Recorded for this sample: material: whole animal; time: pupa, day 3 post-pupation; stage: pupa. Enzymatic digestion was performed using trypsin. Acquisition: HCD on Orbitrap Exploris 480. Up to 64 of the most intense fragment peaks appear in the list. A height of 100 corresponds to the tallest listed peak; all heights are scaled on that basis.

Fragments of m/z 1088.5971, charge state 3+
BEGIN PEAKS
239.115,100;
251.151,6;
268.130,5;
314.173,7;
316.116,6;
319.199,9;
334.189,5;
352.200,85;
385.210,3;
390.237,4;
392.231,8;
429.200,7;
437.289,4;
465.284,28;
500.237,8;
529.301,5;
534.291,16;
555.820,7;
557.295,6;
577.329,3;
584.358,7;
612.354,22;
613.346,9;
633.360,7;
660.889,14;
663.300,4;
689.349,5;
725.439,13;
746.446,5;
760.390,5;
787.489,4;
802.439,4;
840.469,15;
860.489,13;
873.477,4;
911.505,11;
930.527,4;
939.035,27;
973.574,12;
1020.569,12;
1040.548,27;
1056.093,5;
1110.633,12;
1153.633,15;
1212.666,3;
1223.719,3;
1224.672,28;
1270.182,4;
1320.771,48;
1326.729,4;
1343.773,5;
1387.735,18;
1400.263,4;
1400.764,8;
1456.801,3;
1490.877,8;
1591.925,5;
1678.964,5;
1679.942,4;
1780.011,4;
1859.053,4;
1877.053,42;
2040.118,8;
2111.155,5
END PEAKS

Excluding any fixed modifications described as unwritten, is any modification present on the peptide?
None.

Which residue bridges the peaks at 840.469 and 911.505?
Taking the difference yields 71.036, in agreement with alanine (A), residue mass 71.037.

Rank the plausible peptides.
THLLFLDAELAYPTSTGLPLHLNLVGSATAK - 0.99

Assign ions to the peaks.
239.12: b2
251.15: internal HL
314.17: internal AEL
316.12: internal DAE
319.20: y3
334.19: b3-H2O
352.20: b3
385.21: internal AELA
390.24: y4
429.20: internal LDAE
437.29: a4
465.28: b4
534.29: y6
555.82: y11 2+
557.30: internal PTSTGL
584.36: a5
612.35: b5
633.36: y7
660.89: y13 2+
725.44: b6
746.45: y8
840.47: b7
860.49: y9
911.51: b8
930.53: y19-NH3 2+
939.04: y19 2+
973.57: y10
1020.57: y20 2+
1040.55: b9
1056.09: y21 2+
1110.63: y11
1153.63: b10
1212.67: y24 2+
1223.72: y12
1224.67: b11
1270.18: y25 2+
1320.77: y13
1326.73: y26 2+
1387.74: b12
1400.26: y27 2+
1400.76: y27 2+ isotope
1456.80: y28 2+
1490.88: y15
1591.93: y16
1678.96: y17
1780.01: y18
1859.05: y19-H2O
1877.05: y19
2040.12: y20
2111.16: y21

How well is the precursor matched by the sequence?
The theoretical value, m/z 1088.5940, yields a relative error of +2.8 ppm.

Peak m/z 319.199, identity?
The ion y3 gives the peak at m/z 319.199; it corresponds to the last 3 residues (TAK), charge 1+.